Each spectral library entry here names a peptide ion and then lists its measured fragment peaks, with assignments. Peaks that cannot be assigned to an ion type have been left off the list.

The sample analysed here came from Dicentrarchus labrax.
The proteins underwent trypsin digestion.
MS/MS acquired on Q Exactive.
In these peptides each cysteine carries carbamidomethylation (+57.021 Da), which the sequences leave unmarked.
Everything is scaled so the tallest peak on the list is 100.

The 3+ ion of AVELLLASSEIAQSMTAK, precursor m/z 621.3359
129.102 27 y1-H2O
130.086 18 y1-NH3
143.118 100 a2
147.113 30 y1
157.134 18 internal LA-CO
159.076 8 internal AS
171.113 80 b2
185.128 14 internal LA
199.071 15 internal SE-H2O
199.181 17 internal LL-CO
215.139 30 internal EL-CO
216.098 9 internal QS
217.082 10 internal SE
218.150 9 y2
219.079 8 internal SM
225.123 9 internal EL-H2O
227.175 21 internal LL
229.118 10 internal VE
243.133 36 internal EL
286.103 11 internal SSE-H2O
298.212 9 internal LLA
300.155 43 b3
304.114 10 internal SSE
312.156 10 internal SEI-H2O
314.171 7 internal EIA
319.197 19 y3
330.164 10 internal SEI
338.208 9 internal ELL-H2O
342.202 11 internal VEL
356.218 12 internal ELL
413.240 34 b4
416.712 7 y8-NH3++
450.239 15 y4
526.323 26 b5
537.270 53 y5
639.407 30 b6
647.322 8 y6-H2O
648.304 20 y6-NH3
665.328 29 y6
710.443 15 b7
736.365 88 y7
779.462 8 b8-H2O
849.448 41 y8
960.474 11 y9-H2O
1065.525 15 y10
1152.555 17 y11
Posterior probability: 0.99

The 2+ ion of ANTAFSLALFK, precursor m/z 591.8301
84.081 19 immonium K-NH3
86.097 100 immonium L/I
87.056 5 immonium N
120.081 53 immonium F
129.102 27 y1-H2O
130.086 19 y1-NH3
145.097 12 internal TA-CO
147.113 34 y1
155.082 11 internal TA-H2O
157.134 24 internal LA-CO
158.093 13 a2
169.061 32 b2-NH3
173.092 8 internal TA
173.128 4 internal SL-CO
185.128 11 internal LA
186.087 70 b2
198.087 11 internal NT-H2O
201.123 9 internal SL
207.113 8 internal FS-CO
216.098 13 internal NT
217.098 4 internal FS-H2O
235.108 13 internal FS
259.140 4 a3
269.124 73 b3-H2O
270.108 11 b3-NH3
272.160 19 internal SLA
276.171 5 y2-H2O
287.135 31 b3
294.181 47 y2
330.180 7 internal FSL-H2O
340.161 13 b4-H2O
341.145 7 b4-NH3
348.191 6 internal FSL
385.244 8 internal SLAL
407.265 24 y3
419.229 14 internal AFSL
478.303 19 y4
547.304 4 y10-H2O++
678.418 49 y6
825.486 58 y7
896.523 25 y8
997.573 14 y9
Posterior probability: 0.99

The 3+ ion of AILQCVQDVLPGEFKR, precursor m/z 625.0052
133.043 3 immonium C(cam)
155.081 2 internal PG
157.134 41 a2
158.092 1 y1-NH3
175.119 16 y1
185.128 25 b2
228.134 3 internal VQ
232.111 9 internal CV-CO
242.150 13 internal LQ
244.093 6 internal QD
260.106 7 internal CV
284.124 3 internal PGE
289.097 4 internal QC
298.213 3 b3
303.214 1 y2
343.161 6 internal VQD
367.203 16 y6++
388.164 6 internal QCV
402.180 5 internal LQC
426.271 2 b4
431.192 3 internal PGEF
442.229 2 internal VQDV
450.282 7 y3
501.248 2 internal LQCV
503.192 8 internal CVQD
559.287 3 internal PGEFK
579.324 2 y4
586.304 2 b5
636.346 11 y5
685.370 3 b6
716.374 5 y6-NH3
724.369 2 y12++
733.398 100 y6
779.394 2 y13-H2O++
779.897 4 y13-H2O++ iso1
846.482 22 y7
928.455 7 b8
945.552 9 y8
1027.524 2 b9
1060.578 12 y9
1170.626 1 y10-H2O
1171.617 3 y10-NH3
1188.636 9 y10
1287.710 4 y11
1447.734 3 y12
Posterior probability: 0.99